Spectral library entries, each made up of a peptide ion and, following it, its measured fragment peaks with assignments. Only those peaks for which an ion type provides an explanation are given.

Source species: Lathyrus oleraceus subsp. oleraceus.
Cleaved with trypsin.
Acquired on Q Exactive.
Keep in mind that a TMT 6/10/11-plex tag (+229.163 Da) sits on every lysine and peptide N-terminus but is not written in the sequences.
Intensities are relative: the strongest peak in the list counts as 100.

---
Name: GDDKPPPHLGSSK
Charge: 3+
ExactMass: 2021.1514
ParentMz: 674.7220
masses: [110.071,230.170,376.276,402.218,437.753,486.283,517.243,526.307,534.807,607.362,857.504,954.556]
heights: [19,100,11,14,12,30,69,14,13,38,17,17]
annotation: ["imm H","tag ion","y1","b2","b4++","b5++","b3","y8++","b6++","y4","y6","y7"]
Chance of being right: 99%